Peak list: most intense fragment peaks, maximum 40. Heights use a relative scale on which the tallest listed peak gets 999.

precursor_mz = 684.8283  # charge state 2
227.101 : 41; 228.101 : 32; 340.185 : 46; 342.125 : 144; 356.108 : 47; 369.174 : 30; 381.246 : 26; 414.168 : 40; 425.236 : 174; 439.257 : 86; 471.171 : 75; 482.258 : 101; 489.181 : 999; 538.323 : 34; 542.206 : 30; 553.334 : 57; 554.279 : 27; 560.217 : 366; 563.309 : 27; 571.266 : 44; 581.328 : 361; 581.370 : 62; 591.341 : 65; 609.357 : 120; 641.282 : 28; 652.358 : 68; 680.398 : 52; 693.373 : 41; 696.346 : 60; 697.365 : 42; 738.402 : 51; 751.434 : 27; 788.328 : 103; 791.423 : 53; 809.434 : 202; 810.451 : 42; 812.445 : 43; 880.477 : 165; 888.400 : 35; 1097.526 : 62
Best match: AAEPLVDIAPEDE
Match confidence: near certain
Modified residues: none
Formula: C59H93N13O24
Calculated monoisotopic mass: 1367.6456 Da
Precursor mass error: -2.6 ppm
Matched intensity: 79%
Protein match: Membrane fusion protein (MFP) family protein (rsaE, A0A0H3C6E1)
Neutral mass: 1367.642 Da
Ion assignments:
* 227.101 = internal-EP
* 340.185 = internal-EPL
* 342.125 = internal-PED
* 369.174 = b4
* 425.236 = internal-PLVD
* 471.171 = y4-H2O
* 482.258 = b5
* 489.181 = y4
* 538.323 = internal-PLVDI
* 542.206 = y5-H2O
* 553.334 = a6
* 560.217 = y5
* 563.309 = b6-H2O
* 581.328 = b6
* 609.357 = internal-PLVDIA
* 696.346 = b7
* 788.328 = y7
* 791.423 = b8-H2O
* 809.434 = b8
* 880.477 = b9
* 1097.526 = y10

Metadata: The origin of the sample is Caulobacter vibrioides NA1000. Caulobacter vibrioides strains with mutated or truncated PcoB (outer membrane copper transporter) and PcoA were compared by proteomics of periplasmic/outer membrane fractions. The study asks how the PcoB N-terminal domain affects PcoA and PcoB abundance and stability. The sample: strain: NA1000; medium: PYE. Digestion was done with trypsin. The mass spectrometer was timsTOF Pro.